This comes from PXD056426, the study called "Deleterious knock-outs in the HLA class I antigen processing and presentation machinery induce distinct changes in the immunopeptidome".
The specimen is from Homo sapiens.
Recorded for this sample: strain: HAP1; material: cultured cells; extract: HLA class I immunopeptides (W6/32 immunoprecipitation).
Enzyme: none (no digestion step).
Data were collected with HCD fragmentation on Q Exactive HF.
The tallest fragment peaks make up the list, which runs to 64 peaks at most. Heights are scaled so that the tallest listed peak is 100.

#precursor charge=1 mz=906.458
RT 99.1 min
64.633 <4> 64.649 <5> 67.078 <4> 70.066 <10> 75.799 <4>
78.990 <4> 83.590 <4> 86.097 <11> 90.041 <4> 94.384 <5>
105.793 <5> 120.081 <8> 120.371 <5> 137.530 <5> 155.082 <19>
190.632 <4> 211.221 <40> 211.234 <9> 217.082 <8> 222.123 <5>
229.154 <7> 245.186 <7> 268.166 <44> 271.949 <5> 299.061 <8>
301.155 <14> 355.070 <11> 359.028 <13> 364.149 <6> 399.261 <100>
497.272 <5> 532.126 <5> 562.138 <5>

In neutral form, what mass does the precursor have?
M = (m/z − 1.00728) × 1 = 905.451 Da.

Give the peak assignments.
245.186 → y2 +LL
399.261 → y4 +PG
217.082 → b2 +SE
364.149 → b3 +F
268.166 → internal PGL
70.066 → imm(P)
86.097 → imm(L/I)
120.081 → imm(F)

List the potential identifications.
{"SEFGSPGLL": "90%"}

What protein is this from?
Microtubule-associated protein 1S (MAP1S, Q66K74), residues 22 to 30.

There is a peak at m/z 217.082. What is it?
m/z: 217.082 | Ion: b2 | Description: the first 2 residues (SE), charge 1+